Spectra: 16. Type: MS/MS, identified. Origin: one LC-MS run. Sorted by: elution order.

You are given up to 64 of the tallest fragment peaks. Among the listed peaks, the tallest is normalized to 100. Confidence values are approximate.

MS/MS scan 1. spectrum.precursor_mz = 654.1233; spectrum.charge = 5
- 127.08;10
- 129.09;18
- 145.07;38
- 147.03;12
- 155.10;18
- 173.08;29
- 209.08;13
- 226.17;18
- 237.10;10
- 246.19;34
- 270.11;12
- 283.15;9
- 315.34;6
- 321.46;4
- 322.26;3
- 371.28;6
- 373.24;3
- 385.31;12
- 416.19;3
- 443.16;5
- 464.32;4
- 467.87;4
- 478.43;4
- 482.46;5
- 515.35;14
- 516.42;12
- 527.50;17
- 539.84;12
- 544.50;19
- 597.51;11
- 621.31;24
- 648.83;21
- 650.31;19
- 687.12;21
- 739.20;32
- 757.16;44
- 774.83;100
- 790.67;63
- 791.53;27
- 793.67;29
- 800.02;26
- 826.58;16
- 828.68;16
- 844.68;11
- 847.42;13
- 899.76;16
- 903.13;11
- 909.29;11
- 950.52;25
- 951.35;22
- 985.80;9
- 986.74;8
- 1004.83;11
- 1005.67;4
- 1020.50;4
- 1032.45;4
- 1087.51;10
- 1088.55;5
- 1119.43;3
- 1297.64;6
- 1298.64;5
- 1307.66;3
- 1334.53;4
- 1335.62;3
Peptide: ATAAEVLKHQEETAHAPGQPLHCSTGSPGDVK
Certainty: 90%
Annotation: 790.67 (y16^2), 145.07 (a2), 246.19 (y2), 173.08 (b2), 950.52 (y10), 544.50 (y11^2), 226.17 (b3-18), 155.10 (b2-18), 129.09 (y1-18), 527.50 (y16^3), 828.68 (y24^3), 515.35 (y5), 847.42 (y9), 147.03 (y1), 844.68 (b16^2), 1087.51 (y11), 985.80 (b19^2), 1297.64 (y13), 315.34 (b4), 1088.55 (y11 iso1), 1298.64 (y13 iso1), 1307.66 (b12), 416.19 (a5)

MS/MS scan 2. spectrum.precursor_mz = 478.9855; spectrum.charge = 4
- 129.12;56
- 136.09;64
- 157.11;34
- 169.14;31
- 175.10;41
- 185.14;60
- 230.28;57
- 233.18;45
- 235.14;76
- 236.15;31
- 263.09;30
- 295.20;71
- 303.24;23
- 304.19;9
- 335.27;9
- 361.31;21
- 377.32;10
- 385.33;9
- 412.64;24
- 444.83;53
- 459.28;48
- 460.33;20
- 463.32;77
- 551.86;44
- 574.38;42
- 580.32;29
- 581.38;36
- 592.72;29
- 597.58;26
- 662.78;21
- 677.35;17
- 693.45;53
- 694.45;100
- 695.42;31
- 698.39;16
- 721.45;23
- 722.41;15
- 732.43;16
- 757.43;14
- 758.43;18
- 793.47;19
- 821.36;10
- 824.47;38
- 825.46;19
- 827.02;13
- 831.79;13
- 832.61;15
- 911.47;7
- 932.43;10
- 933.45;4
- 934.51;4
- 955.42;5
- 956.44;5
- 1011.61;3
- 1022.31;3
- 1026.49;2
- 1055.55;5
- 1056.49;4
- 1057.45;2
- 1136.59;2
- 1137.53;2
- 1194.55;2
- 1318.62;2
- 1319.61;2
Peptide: M(ox)LGNGRLEAMCFDGVKR
Certainty: 95%
Annotation: 230.28 (y4^2), 459.28 (y4), 233.18 (a2), 551.86 (y15^3), 574.38 (y5), 175.10 (y1), 824.47 (y7), 157.11 (y1-18), 580.32 (b16^3), 412.64 (y7^2), 303.24 (y2), 721.45 (y6), 361.31 (y6^2), 460.33 (y4 iso1), 825.46 (y7 iso1), 758.43 (b7), 732.43 (y13-18^2), 827.02 (y15^2), 385.33 (y3-17), 955.42 (y8), 1026.49 (y9)

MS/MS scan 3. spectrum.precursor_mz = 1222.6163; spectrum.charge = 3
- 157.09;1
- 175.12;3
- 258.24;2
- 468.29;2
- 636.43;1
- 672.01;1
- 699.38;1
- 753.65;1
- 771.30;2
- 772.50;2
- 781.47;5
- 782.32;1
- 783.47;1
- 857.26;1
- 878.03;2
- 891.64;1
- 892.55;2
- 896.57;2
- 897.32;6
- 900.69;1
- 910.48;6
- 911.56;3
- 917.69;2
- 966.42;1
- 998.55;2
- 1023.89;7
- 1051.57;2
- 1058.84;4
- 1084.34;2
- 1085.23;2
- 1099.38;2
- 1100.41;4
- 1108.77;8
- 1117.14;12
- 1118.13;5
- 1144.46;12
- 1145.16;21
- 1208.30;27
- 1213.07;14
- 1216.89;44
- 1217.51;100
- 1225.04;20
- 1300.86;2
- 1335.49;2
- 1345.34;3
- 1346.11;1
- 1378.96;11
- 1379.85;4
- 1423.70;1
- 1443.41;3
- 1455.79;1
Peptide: RTPLPSEEPHQASLSSTLQRPSSLSSQQSWSTR
Certainty: 90%
Annotation: 1216.89 (p-18^3), 1144.46 (b10), 1378.96 (y25^2 or b26-18^2), 1108.77 (b20^2), 910.48 (b8), 781.47 (b7), 175.12 (y1), 911.56 (b8 iso1), 896.57 (b25^3), 782.32 (b7 iso1)

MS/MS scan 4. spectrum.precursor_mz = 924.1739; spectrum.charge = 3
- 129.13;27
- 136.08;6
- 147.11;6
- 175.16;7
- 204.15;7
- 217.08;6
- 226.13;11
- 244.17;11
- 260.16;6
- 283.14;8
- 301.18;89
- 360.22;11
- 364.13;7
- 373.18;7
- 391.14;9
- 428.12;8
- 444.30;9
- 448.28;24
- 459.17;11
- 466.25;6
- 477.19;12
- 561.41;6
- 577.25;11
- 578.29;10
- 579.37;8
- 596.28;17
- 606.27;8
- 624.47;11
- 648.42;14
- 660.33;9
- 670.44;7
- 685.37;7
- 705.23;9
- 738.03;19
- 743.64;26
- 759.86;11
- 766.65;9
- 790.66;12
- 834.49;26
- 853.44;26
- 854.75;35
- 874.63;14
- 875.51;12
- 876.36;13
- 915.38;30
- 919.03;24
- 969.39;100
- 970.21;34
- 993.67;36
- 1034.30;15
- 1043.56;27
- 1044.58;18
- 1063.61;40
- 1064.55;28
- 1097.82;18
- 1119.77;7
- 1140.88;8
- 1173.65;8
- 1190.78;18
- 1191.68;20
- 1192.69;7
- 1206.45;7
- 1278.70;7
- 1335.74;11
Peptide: FDKWQEPPPVKQVKPLPAPLDGQR
Certainty: 90%
Annotation: 969.39 (y18^2), 1063.61 (y10), 854.75 (b14^2), 1064.55 (y10 iso1), 1043.56 (b18^2), 834.49 (b6), 853.44 (y8), 1191.68 (y11), 1190.78 (y21^2), 1097.82 (y20^2), 790.66 (b13^2), 577.25 (b4), 360.22 (y3), 1335.74 (b11-17), 705.23 (b5), 391.14 (b3), 1173.65 (y11-18), 175.16 (y1), 1192.69 (y11 iso1), 685.37 (y6), 373.18 (b3-18), 466.25 (b7^2)

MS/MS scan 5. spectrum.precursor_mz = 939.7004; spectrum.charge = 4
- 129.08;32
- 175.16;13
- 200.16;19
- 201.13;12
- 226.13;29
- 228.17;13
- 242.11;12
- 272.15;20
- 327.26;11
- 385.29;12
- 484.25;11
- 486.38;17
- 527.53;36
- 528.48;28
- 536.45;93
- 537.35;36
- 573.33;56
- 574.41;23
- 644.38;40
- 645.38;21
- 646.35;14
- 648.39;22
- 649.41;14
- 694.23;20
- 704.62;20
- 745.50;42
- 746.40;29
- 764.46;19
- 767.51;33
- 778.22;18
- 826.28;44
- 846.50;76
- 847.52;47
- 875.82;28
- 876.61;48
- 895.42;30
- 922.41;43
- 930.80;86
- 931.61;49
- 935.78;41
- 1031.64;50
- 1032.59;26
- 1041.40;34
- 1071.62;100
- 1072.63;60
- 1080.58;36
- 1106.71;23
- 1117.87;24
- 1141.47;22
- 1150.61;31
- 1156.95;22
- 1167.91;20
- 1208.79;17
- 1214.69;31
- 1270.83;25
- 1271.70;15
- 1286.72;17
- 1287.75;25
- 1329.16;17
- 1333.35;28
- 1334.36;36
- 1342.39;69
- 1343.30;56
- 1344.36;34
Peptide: GSLSHSECSTPPRSPLNIDTLSSCSQPQTTASTLPR
Certainty: 90%
Annotation: 1071.62 (y10), 536.45 (y10^2), 846.50 (y8), 1072.63 (y10 iso1), 573.33 (y5), 1031.64 (b20-18^2), 847.52 (y8 iso1), 745.50 (y7), 644.38 (y6), 875.82 (b17^2), 574.41 (y5 iso1), 645.38 (y6 iso1), 694.23 (b20^3), 272.15 (y2), 1286.72 (y12), 486.38 (y4), 175.16 (y1), 242.11 (b5^2), 385.29 (y3), 327.26 (b4-18)

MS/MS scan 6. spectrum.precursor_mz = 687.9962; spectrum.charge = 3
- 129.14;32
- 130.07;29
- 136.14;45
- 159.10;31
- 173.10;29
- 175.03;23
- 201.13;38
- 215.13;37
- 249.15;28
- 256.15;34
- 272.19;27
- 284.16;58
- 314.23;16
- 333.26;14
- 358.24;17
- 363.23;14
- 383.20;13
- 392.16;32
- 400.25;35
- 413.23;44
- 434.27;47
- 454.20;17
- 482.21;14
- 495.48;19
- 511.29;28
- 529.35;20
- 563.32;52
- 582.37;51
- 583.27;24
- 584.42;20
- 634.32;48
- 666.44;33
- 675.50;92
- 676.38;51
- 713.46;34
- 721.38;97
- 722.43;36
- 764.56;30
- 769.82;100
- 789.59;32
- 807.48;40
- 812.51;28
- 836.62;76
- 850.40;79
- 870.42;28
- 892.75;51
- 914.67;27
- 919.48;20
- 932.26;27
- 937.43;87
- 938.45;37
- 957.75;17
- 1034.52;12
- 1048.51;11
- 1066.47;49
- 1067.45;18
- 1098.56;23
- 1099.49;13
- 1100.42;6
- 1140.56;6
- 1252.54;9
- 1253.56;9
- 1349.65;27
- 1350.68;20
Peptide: ELASQALPWESESAETTGR
Certainty: 99%
Annotation: 721.38 (y7), 675.50 (y12^2), 937.43 (y9), 850.40 (y8), 563.32 (y5), 1066.47 (y10), 634.32 (y6), 434.27 (y4), 215.13 (a2), 938.45 (y9 iso1), 722.43 (y7 iso1), 713.46 (b7), 159.10 (imm. W), 511.29 (b5-18), 1349.65 (y12), 175.03 (y1), 1350.68 (y12 iso1), 529.35 (b5), 919.48 (y9-18), 1067.45 (y10 iso1), 314.23 (b3), 333.26 (y3), 383.20 (b4-18), 1048.51 (y10-18), 1252.54 (y11)

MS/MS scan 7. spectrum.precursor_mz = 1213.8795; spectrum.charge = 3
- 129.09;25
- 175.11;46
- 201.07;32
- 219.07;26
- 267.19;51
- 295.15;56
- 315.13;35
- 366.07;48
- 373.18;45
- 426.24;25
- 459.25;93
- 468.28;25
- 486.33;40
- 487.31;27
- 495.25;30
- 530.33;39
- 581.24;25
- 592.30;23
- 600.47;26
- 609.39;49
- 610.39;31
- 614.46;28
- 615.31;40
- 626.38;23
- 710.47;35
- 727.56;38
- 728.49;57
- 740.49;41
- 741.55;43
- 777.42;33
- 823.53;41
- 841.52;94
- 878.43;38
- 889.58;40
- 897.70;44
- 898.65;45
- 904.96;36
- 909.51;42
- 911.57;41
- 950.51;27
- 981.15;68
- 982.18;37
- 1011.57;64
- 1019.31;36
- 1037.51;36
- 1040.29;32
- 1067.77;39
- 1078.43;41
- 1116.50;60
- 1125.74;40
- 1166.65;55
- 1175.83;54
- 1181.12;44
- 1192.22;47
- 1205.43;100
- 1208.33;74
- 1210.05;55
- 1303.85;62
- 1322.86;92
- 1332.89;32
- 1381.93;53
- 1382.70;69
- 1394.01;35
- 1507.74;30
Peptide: YMAENPTAGVVQEEEEDNLEYDSDGNPIAPSKK
Certainty: 90%
Annotation: 459.25 (y4), 1303.85 (y23^2), 295.15 (b2), 1381.93 (y25^2), 267.19 (a2), 609.39 (b5), 366.07 (b3), 740.49 (y7), 911.57 (y9), 1125.74 (y20^2), 889.58 (b16^2), 530.33 (y5), 878.43 (b8), 1394.01 (b25^2), 495.25 (b4), 581.24 (a5), 468.28 (b9^2), 129.09 (y1-18), 626.38 (y6-17), 592.30 (b5-17)

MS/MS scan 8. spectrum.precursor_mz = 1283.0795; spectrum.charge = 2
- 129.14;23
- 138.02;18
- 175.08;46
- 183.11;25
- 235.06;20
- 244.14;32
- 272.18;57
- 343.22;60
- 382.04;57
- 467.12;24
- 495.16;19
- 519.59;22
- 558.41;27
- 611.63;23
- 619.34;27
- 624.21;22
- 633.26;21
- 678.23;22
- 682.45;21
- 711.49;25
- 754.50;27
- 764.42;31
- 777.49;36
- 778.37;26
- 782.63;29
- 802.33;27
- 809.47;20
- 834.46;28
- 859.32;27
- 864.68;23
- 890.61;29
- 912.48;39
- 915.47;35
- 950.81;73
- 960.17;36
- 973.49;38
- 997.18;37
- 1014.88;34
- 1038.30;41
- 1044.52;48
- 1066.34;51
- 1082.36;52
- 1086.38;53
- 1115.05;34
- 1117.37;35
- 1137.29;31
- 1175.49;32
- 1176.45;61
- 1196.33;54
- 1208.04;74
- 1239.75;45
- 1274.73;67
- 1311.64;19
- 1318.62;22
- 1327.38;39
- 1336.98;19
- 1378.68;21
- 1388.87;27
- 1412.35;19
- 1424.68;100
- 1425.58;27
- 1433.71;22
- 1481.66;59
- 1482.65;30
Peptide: SM(ox)FLQMGTTAGPPGEAGGGAGMAEAPR
Certainty: 98%
Annotation: 1424.68 (y16), 343.22 (y3), 1481.66 (y17), 382.04 (b3), 272.18 (y2), 1044.52 (y12), 175.08 (y1), 1239.75 (y26^2), 912.48 (b8), 973.49 (y11), 1482.65 (y17 iso1), 1425.58 (y16 iso1), 859.32 (y9), 802.33 (y8), 754.50 (b6), 1318.62 (b13-17), 235.06 (b2), 495.16 (b4)

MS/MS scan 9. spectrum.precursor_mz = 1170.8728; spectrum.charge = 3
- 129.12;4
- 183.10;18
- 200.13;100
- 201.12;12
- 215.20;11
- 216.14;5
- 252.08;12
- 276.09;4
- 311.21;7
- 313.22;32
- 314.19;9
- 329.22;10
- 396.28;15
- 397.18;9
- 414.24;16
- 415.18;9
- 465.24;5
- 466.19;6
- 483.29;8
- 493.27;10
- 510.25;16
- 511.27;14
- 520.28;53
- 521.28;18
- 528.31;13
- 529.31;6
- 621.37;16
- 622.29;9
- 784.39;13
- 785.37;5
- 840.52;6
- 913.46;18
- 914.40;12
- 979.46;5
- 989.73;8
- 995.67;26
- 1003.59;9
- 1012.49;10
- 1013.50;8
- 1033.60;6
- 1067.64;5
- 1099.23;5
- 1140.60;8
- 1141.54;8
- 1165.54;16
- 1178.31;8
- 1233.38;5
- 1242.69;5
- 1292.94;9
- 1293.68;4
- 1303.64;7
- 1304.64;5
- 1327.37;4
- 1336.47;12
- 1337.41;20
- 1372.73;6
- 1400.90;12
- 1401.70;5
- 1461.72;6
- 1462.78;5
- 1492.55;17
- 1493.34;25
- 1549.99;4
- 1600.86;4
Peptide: AQITNPSGASTECFVKDNADGTYQVEYTPFEK
Certainty: 90%
Annotation: 200.13 (b2), 520.28 (y4), 313.22 (b3), 913.46 (y7), 521.28 (y4 iso1), 183.10 (b2-17), 1492.55 (y27^2), 510.25 (b5-18), 621.37 (y5), 414.24 (b4), 396.28 (b4-18), 784.39 (y6), 528.31 (b5), 1336.47 (y23^2), 914.40 (y7 iso1), 1012.49 (y8), 1292.94 (y22^2), 1140.60 (y9), 1013.50 (y8 iso1), 1141.54 (y9 iso1), 311.21 (y5^2), 1303.64 (y10), 1461.72 (y12), 529.31 (b5 iso1), 840.52 (b9), 1304.64 (y10 iso1), 785.37 (y6 iso1), 1462.78 (y12 iso1), 276.09 (y2), 129.12 (y1-18)

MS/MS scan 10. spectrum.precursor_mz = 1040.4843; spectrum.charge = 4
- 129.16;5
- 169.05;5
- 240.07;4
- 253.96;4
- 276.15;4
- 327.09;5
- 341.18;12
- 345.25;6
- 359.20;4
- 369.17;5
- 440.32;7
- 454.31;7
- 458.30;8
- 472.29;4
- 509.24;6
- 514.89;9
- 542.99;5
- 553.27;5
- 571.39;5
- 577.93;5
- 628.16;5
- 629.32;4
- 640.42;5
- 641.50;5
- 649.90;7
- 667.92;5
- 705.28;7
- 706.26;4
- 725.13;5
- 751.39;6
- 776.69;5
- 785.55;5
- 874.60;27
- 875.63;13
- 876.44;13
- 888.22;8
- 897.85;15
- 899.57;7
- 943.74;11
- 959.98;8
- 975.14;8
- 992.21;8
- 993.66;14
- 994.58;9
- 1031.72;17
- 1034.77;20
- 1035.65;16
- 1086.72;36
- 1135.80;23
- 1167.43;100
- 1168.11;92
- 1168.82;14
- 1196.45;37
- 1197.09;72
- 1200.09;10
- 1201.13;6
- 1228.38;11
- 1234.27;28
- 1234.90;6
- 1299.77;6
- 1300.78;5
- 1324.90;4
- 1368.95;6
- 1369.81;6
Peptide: VSASILSPFGFEGESSYQVSVTHPCSESCDLKPREETR
Certainty: 90%
Annotation: 1168.11 (y31^3), 1196.45 (b23-18^2), 1086.72 (b21^2 or y29^3), 874.60 (a9), 1135.80 (y30^3), 993.66 (b19^2), 943.74 (y16^2 or b18^2), 514.89 (y8^2), 458.30 (b5), 440.32 (b5-18), 345.25 (b4), 640.42 (b7-18), 327.09 (b4-18), 169.05 (b2-18), 553.27 (b6-18), 571.39 (b6), 240.07 (b3-18), 276.15 (y2)

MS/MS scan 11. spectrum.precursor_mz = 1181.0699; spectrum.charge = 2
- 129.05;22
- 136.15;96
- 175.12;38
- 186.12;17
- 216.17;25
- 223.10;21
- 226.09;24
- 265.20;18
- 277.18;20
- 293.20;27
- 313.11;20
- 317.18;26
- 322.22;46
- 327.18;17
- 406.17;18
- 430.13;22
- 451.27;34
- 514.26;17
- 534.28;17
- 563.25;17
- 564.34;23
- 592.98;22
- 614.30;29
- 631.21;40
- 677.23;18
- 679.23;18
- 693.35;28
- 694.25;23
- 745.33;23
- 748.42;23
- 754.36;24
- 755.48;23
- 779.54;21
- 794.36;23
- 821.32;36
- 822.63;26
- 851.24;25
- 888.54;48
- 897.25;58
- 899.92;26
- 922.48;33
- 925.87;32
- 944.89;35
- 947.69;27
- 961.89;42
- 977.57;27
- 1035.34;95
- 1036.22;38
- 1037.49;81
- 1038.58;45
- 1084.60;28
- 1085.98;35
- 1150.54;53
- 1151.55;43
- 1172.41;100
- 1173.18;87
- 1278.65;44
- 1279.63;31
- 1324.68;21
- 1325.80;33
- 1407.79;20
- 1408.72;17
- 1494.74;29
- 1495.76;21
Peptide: YEFEQGLSEKLSEQELEFR
Certainty: 99%
Annotation: 1172.41 (p-18^2), 1035.34 (y17^2), 1037.49 (y8), 897.25 (y15^2), 1150.54 (y9), 322.22 (y2), 1038.58 (y8 iso1), 1278.65 (y10), 1151.55 (y9 iso1), 961.89 (y16^2), 175.12 (y1), 821.32 (y6), 451.27 (y3), 1279.63 (y10 iso1), 1494.74 (y12), 693.35 (y5), 293.20 (b2), 754.36 (b6), 564.34 (y4), 1495.76 (y12 iso1), 1324.68 (b11), 1407.79 (y11), 679.23 (b5-18), 265.20 (a2), 1408.72 (y11 iso1)

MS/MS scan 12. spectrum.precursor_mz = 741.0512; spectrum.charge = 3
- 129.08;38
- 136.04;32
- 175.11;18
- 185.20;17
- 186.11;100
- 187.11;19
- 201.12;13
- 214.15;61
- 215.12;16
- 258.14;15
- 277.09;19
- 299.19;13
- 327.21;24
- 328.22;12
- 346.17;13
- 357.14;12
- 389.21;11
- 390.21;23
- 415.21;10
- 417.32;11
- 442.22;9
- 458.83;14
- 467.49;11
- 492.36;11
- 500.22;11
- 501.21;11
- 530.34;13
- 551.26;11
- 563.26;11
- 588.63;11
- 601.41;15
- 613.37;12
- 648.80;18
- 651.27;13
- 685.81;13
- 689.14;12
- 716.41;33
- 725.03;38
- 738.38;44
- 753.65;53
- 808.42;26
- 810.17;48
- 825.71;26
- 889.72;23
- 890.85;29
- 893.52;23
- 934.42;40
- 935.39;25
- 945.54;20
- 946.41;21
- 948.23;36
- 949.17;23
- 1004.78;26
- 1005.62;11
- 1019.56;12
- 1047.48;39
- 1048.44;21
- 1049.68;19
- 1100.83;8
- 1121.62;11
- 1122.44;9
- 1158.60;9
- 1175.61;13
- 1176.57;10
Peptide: NVIFEIGPTEEVGDFEVKAK
Certainty: 90%
Annotation: 186.11 (a2), 214.15 (b2), 753.65 (y14^2), 810.17 (y15^2), 725.03 (y13^2), 129.08 (y1-18), 948.23 (y17^2), 716.41 (b6), 1004.78 (y18^2), 327.21 (b3), 893.52 (y8), 201.12 (y2-17), 299.19 (a3), 346.17 (y3), 1121.62 (y10), 551.26 (b10^2), 1122.44 (y10 iso1), 1100.83 (b10)

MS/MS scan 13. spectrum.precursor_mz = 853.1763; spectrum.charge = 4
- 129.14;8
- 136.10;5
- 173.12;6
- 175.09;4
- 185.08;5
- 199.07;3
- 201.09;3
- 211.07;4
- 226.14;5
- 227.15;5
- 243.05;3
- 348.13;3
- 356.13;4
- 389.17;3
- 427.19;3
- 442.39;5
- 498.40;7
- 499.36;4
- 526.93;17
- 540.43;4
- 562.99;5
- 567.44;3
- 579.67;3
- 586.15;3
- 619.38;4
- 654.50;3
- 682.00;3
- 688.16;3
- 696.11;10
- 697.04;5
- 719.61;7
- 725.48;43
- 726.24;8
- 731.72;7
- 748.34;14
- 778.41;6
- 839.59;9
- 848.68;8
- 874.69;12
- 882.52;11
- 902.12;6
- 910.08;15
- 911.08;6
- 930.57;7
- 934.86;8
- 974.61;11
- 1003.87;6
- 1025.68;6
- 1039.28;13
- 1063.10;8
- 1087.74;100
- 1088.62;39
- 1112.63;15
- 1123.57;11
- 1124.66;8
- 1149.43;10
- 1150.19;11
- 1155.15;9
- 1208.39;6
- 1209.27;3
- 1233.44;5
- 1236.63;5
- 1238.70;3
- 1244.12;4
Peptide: TPVVQDLELGALPEEAAGGDEDREKEILMER
Certainty: 90%
Annotation: 1087.74 (y19^2), 725.48 (y19^3), 526.93 (b10^2), 910.08 (y16^2), 1039.28 (y18^2), 874.69 (y15^2), 1123.57 (b11), 974.61 (y17^2), 882.52 (b8), 848.68 (p-18^4), 1124.66 (b11 iso1), 1236.63 (b12), 175.09 (y1), 199.07 (b2)

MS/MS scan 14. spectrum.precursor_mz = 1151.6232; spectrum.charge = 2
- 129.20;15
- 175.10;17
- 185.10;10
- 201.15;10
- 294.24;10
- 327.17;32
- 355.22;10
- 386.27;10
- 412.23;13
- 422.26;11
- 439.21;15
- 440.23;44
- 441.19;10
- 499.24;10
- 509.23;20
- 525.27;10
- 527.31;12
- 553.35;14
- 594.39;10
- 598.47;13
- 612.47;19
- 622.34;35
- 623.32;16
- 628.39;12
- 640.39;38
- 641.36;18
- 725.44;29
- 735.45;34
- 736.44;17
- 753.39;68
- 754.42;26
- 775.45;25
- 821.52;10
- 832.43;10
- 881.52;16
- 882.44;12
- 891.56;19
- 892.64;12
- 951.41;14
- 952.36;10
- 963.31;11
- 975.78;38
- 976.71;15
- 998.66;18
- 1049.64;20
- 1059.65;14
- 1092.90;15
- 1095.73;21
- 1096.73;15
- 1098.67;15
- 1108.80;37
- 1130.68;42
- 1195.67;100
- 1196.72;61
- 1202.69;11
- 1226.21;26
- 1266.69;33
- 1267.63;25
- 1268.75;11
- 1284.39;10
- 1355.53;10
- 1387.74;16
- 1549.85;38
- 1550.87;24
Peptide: LPGGDLSLPGEAPPATVQAATLAR
Certainty: 90%
Annotation: 1195.67 (y12), 753.39 (b8), 1196.72 (y12 iso1), 440.23 (b5), 640.39 (b7), 1549.85 (y16), 622.34 (b7-18), 735.45 (b8-18), 1266.69 (y13), 725.44 (a8), 754.42 (b8 iso1), 1267.63 (y13 iso1), 775.45 (y16^2), 1550.87 (y16 iso1), 641.36 (b7 iso1), 175.10 (y1), 736.44 (b8-18 iso1), 623.32 (b7-18 iso1), 1098.67 (y11), 553.35 (b6), 412.23 (a5), 598.47 (y12^2), 422.26 (b5-18), 525.27 (a6), 832.43 (b9-18), 441.19 (b5 iso1)

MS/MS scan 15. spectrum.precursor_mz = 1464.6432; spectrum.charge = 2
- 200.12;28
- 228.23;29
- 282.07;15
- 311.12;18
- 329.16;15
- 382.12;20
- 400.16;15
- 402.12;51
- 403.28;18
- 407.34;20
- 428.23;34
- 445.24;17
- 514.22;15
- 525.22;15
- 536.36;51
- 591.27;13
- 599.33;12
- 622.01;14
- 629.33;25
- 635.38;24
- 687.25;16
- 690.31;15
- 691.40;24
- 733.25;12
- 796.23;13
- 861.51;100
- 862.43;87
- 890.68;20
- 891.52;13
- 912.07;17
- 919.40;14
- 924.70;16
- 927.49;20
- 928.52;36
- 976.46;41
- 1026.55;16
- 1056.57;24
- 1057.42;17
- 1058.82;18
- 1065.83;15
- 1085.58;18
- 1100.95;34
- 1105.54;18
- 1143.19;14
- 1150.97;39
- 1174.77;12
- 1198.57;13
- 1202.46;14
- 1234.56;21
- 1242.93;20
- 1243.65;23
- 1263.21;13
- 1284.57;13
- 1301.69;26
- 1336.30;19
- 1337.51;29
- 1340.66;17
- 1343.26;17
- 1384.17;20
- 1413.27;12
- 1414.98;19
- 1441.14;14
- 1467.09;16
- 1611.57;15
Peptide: NLTANDPSQDYVASDCEEDPEVEFLK
Certainty: 99%
Annotation: 861.51 (y7), 536.36 (y4), 976.46 (y8), 1150.97 (y20^2), 1337.51 (y11), 228.23 (b2), 200.12 (a2), 1301.69 (b12-17), 629.33 (b6), 635.38 (y5), 1056.57 (b10), 1234.56 (y10), 407.34 (y3), 1105.54 (y9), 311.12 (b3-18), 1057.42 (b10 iso1), 329.16 (b3), 400.16 (b4), 514.22 (b5), 1202.46 (b11-17)

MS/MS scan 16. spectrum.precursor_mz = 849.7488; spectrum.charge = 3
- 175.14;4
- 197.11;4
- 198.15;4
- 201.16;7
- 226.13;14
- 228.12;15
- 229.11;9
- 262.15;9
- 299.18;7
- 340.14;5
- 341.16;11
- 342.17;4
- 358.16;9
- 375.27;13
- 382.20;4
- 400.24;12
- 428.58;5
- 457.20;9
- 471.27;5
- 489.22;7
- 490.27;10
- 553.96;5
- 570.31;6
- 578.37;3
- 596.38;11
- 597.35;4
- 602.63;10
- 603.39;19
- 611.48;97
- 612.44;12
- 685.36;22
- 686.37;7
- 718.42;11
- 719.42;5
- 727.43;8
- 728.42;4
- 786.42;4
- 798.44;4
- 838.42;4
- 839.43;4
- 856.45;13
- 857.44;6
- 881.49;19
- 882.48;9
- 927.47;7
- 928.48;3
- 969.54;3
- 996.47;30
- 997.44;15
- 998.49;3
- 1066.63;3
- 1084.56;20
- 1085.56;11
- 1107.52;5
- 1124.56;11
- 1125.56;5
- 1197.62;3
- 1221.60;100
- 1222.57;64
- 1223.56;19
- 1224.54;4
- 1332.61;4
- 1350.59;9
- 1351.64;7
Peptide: VQATPVMELDLEPQDYDLDISR
Certainty: 99%
Annotation: 1221.60 (y10), 611.48 (y10^2), 1222.57 (y10 iso1), 996.47 (y8), 1084.56 (b10), 881.49 (y7), 603.39 (y5), 997.44 (y8 iso1), 228.12 (b2), 375.27 (y3), 856.45 (b8), 400.24 (b4), 718.42 (y6), 596.38 (b6), 1085.56 (b10 iso1), 1124.56 (y9), 490.27 (y4), 882.48 (y7 iso1), 262.15 (y2), 1350.59 (y11), 358.16 (y3-17), 727.43 (b7), 299.18 (b3), 1351.64 (y11 iso1), 857.44 (b8 iso1), 1107.52 (y9-17), 1125.56 (y9 iso1), 719.42 (y6 iso1), 175.14 (y1), 1332.61 (y11-18), 597.35 (b6 iso1), 839.43 (b8-17), 382.20 (b4-18), 838.42 (b8-18), 728.42 (b7 iso1), 578.37 (b6-18), 969.54 (b9), 1066.63 (b10-18), 1197.62 (b11)

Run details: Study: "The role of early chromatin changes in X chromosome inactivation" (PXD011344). Sample: Mus musculus. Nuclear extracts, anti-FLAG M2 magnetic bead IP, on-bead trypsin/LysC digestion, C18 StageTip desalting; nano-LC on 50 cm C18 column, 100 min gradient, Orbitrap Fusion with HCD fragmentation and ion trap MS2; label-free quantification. Proteins were digested with trypsin. Data were collected with HCD fragmentation on Orbitrap Fusion. Expect fragment mass errors of up to 0.5 m/z.